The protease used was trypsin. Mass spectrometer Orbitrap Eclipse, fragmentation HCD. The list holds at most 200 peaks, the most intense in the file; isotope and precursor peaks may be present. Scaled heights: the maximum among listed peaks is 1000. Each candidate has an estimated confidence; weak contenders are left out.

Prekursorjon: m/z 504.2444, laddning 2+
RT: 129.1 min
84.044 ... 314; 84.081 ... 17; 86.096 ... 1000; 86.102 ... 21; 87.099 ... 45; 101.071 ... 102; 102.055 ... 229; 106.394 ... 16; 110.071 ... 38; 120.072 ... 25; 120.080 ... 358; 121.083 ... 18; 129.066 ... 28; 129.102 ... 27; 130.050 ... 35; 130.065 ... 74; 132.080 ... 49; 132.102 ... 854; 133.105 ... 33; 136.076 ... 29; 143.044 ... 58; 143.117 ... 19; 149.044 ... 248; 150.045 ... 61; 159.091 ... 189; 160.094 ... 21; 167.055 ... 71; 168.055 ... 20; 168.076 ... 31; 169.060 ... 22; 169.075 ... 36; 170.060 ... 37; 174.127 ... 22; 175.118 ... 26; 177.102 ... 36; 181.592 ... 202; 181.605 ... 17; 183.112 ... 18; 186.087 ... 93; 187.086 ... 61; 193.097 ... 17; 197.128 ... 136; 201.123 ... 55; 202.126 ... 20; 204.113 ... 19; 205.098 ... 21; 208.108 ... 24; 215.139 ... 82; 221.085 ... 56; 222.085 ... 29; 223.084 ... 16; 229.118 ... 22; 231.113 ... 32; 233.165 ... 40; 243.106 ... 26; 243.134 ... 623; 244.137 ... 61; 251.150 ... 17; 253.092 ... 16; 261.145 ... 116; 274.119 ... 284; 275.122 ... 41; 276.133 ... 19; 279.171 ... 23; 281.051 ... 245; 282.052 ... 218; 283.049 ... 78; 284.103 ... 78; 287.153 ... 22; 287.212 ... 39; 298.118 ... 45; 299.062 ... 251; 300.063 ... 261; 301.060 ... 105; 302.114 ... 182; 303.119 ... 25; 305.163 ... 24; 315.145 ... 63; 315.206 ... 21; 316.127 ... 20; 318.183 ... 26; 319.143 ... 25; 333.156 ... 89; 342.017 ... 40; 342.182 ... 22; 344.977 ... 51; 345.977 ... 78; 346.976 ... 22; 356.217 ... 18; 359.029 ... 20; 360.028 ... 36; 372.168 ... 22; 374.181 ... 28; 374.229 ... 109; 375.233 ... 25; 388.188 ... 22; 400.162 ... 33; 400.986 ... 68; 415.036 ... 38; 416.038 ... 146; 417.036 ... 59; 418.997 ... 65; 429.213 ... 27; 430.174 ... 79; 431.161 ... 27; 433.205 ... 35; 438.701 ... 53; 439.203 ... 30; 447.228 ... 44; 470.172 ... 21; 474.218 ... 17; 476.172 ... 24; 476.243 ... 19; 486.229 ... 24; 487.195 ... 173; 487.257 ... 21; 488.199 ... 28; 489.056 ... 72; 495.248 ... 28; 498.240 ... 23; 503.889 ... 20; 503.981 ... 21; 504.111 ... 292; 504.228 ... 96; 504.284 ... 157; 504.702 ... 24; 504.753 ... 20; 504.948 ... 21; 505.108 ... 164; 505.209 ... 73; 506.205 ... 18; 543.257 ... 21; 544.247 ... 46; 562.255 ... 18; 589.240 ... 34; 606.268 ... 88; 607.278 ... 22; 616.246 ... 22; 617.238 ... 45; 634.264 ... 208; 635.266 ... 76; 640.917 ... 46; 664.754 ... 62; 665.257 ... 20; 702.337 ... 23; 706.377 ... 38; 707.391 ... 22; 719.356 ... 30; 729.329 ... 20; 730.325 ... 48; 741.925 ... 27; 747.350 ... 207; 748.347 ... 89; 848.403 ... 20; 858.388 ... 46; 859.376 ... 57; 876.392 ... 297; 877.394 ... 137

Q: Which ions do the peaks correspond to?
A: 84.044 -> imm E-18, 86.096 -> imm L/I, 87.099 -> imm L/I iso1, 101.071 -> imm Q, 102.055 -> imm E, 120.080 -> imm F, 121.083 -> imm F iso1, 132.102 -> y1, 133.105 -> y1 iso1, 159.091 -> imm W, 160.094 -> imm W iso1, 177.102 -> int. GF-28, 186.087 -> int. QG, 205.098 -> int. GF, 243.134 -> y2-18, 244.137 -> y2-18 iso1, 261.145 -> y2, 274.119 -> a2, 275.122 -> a2 iso1, 284.103 -> b2-18, 287.153 -> int. WQ-28, 302.114 -> b2, 303.119 -> b2 iso1, 315.145 -> int. WQ, 318.183 -> int. GFL, 333.156 -> int. QGF, 356.217 -> y3-18, 372.168 -> int. WQG, 374.229 -> y3, 375.233 -> y3 iso1, 430.174 -> b3, 447.228 -> int. GFLE, 470.172 -> b4-17, 487.195 -> b4, 488.199 -> b4 iso1, 495.248 -> precursor-18^2+, 606.268 -> a5, 616.246 -> b5-18, 617.238 -> b5-17, 634.264 -> b5, 635.266 -> b5 iso1, 706.377 -> y6, 719.356 -> a6, 729.329 -> b6-18, 730.325 -> b6-17, 747.350 -> b6, 748.347 -> b6 iso1, 858.388 -> b7-18, 876.392 -> b7, 877.394 -> b7 iso1

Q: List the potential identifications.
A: DWQGFLEL [secure]

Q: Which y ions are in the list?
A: y1, y2, y3 and y6.

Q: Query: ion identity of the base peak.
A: The annotation at m/z 86.096 is imm L/I, which stands for the immonium ion of leucine or isoleucine.

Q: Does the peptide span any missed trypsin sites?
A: The peptide contains none.